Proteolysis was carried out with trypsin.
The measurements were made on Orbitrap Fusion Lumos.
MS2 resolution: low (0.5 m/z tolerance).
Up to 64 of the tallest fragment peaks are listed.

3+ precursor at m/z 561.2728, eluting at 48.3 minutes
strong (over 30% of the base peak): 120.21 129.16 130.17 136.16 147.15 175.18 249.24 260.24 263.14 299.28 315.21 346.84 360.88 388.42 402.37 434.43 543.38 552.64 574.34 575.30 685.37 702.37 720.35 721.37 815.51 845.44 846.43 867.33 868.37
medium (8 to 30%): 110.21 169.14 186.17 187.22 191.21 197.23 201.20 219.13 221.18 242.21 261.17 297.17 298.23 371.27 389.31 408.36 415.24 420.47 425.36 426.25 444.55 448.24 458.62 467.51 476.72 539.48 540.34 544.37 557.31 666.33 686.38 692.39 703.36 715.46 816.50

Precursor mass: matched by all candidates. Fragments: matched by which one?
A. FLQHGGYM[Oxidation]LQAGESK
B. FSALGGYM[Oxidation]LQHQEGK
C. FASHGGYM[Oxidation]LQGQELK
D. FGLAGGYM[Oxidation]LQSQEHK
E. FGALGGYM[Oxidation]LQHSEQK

Choose C, FASHGGYM[Oxidation]LQGQELK. The b and y ions that match come to 5 for A, 5 for B, 14 for C, 3 for D and 4 for E.

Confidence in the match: 99%
Fragment matches:
  147.15 y1+
  260.24 y2+
  574.34 y5+
  702.37 y6+
  815.51 y7+
  408.36 y7++
  219.13 b2+
  557.31 b6+
  720.35 b7+
  360.88 b7++
  867.33 b8+
  434.43 b8++
  129.16 y1-H2O+
  242.21 y2-H2O+
  371.27 y3-H2O+
  201.20 b2-H2O+
  191.21 a2+
  415.24 a4+
  120.21 imm(F)
  136.16 imm(Y)
  575.30 y5+ M+1
  703.36 y6+ M+1
  816.50 y7+ M+1